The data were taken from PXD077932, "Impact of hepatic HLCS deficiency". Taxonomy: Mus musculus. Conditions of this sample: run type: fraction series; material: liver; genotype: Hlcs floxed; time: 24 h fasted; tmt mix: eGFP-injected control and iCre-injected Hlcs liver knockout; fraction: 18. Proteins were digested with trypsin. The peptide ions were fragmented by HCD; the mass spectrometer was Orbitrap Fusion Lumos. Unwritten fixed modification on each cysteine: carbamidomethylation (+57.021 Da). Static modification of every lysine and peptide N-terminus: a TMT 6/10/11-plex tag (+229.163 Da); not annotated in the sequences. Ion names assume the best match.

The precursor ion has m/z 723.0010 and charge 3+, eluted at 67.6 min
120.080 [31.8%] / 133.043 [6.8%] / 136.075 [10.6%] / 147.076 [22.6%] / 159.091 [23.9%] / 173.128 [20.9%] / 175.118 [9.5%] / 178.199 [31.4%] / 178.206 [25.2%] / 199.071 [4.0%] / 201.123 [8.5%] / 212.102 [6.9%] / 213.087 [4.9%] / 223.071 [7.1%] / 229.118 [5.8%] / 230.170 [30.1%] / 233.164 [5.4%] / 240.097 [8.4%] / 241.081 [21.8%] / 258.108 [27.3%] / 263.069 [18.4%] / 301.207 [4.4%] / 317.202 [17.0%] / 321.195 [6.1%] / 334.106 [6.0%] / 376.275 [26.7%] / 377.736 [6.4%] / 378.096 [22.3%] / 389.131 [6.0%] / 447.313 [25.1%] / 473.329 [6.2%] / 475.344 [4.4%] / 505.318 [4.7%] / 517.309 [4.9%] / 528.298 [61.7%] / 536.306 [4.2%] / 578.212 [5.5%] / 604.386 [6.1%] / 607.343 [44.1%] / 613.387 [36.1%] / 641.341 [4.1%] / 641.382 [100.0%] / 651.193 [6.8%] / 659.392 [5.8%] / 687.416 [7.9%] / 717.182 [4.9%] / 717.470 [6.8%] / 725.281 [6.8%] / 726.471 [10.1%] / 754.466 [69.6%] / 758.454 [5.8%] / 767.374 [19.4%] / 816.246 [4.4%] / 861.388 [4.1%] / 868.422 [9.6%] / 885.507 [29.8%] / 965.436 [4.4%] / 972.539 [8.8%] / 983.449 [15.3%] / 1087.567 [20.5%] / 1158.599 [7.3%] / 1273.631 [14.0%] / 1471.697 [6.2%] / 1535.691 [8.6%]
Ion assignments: 147.076 is y1 +Q, 317.202 is b1 +S, 528.298 is b3 +PN, 641.382 is b4 +I, 754.466 is b5 +I, 885.507 is b6 +M, 972.539 is b7 +S, 1087.567 is b8 +D, 1158.599 is b9 +A, 1273.631 is b10 +D, 1535.691 is b12 +M(ox)D, 258.108 is y2-H2O, 1471.697 is b12-CH4SO, 613.387 is a4, 726.471 is a5, 201.123 is int. VE-CO, 212.102 is int. PN, 229.118 is int. VE, 263.069 is int. DM(ox), 334.106 is int. MSD, 378.096 is int. DM(ox)D, 389.131 is int. SDAD, 159.091 is W immonium, 230.170 is cleaved tag
Likeliest peptide: SPNIIMSDADM(ox)DWAVEQ
Confidence: 0.98
Modifications: oxidation on M11 | Elemental formula: C89[13C]4H144N21[15N]O33S2 | Calculated mass: 2165.9812 Da | Explained intensity: 56% | Bonds covered: 11 of 16 | Taxon: Mus musculus | Peptide ends: one end was not made by the enzyme